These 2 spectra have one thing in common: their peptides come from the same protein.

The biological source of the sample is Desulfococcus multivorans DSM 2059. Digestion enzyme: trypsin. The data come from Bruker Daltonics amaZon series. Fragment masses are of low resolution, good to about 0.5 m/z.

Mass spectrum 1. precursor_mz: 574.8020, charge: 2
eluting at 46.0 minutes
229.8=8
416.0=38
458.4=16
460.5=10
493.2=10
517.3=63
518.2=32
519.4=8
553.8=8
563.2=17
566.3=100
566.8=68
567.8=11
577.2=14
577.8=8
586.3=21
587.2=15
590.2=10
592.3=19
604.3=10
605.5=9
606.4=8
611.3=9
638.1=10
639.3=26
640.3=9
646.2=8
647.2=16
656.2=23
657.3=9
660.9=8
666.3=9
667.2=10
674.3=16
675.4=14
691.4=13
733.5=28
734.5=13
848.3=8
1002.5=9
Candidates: {"DNADFKPTLK": "99%"}
Peak annotations:
517.3: y9++
416.0: b4
733.5: y6
586.3: y5
563.2: b5
674.3: b6-NH3
458.4: y4
691.4: b6
734.5: y6 13C
460.5: y8++
1002.5: b9

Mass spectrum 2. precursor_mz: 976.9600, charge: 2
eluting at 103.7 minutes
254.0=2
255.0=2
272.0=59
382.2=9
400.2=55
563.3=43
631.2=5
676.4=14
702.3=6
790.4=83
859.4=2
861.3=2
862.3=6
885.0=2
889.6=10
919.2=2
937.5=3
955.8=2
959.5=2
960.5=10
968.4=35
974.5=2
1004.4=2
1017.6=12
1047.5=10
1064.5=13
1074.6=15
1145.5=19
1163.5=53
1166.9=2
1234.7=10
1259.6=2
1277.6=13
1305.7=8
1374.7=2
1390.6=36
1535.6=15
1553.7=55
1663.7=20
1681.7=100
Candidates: {"ANTMMVAC(cam)GGAVNIYQPR": "99%"}
Peak annotations:
1681.7: b16
790.4: y6
272.0: y2
400.2: y3 or b4-H2O
1553.7: b15
1163.5: b12
563.3: y4
1390.6: b14
968.4: parent-H2O++
1663.7: b16-H2O
1145.5: b12-H2O
1535.6: y14 or b15-H2O
1074.6: y10
676.4: y5
1064.5: b11
1277.6: b13
1017.6: y9
960.5: y8
1234.7: y11
1047.5: b11-NH3
889.6: y7
382.2: y3-H2O
1305.7: y12
862.3: b8-NH3
702.3: b7-NH3
631.2: b6-NH3
861.3: b8-H2O
919.2: b9-NH3
1259.6: b13-H2O

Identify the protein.
Adenylylsulfate reductase, alpha subunit (dsmv_0618, S7UU91).

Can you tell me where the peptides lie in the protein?
ANTMMVACGGAVNIYQPR (218-235), DNADFKPTLK (485-494).

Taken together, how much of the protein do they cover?
Of 657 residues, they cover 28 (4%).